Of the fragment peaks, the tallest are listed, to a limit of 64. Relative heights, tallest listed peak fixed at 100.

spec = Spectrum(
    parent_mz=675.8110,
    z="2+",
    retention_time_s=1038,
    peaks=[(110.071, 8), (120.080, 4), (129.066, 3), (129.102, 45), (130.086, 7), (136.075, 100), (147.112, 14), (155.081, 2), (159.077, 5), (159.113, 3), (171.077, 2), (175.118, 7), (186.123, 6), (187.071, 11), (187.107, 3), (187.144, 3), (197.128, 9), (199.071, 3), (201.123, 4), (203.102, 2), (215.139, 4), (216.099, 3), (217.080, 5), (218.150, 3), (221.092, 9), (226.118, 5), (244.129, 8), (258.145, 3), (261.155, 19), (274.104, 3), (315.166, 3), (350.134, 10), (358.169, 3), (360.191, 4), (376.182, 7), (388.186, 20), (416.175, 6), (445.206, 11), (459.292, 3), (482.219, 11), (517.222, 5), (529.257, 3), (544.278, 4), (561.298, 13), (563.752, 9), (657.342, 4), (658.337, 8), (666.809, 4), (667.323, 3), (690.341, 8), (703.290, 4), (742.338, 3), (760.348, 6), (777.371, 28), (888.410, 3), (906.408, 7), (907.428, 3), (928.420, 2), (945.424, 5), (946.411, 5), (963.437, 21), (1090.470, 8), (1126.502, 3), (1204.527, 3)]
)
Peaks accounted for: 147.112: y1 +K, 261.155: y2 +N, 376.182: y3 +D, 561.298: y5 +GK, 690.341: y6 +E, 777.371: y7 +S, 906.408: y8 +E, 963.437: y9 +G, 482.219: y9(2+), 1126.502: y10 +Y, 563.752: y10(2+), 388.186: b3 +[-17.0265]-QLY, 445.206: b4 +G, 1090.470: b10, 129.102: y1-18, 130.086: y1-17, 244.129: y2-17, 358.169: y3-18, 544.278: y5-17, 760.348: y7-17, 888.410: y8-18, 945.424: y9-18, 946.411: y9-17, 197.128: a2, 360.191: a3, 666.809: parent-18(2+), 159.077: internal-GE-28, 186.123: internal-GK, 187.071: internal-GE, 199.071: internal-ES-18, 217.080: internal-ES, 221.092: internal-YG, 274.104: internal-GES, 315.166: internal-EGK, 350.134: internal-YGE, 136.075: immonium Y
Match: [-17.0265]-QLYGESEGKDNK
Confidence: 99%
Chemical formula: C57H87N15O23; Calculated monoisotopic mass: 1349.6099 Da; Precursor error: -1.8 ppm; Backbone bonds with an ion: 9 of 11; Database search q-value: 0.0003; Neutral mass: 1349.607 Da; Order not fixed by the main ion series: Q1-L2, G8-K9

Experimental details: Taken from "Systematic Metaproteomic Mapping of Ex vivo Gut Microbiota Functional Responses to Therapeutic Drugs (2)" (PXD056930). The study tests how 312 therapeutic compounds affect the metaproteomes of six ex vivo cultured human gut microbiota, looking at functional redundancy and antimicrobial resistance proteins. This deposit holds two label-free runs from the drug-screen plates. Sample conditions: organism: human gut metagenome; material: feces (ex vivo cultured gut microbiota). Cleavage enzyme: trypsin. MS/MS on Orbitrap Exploris 480, fragmentation by HCD.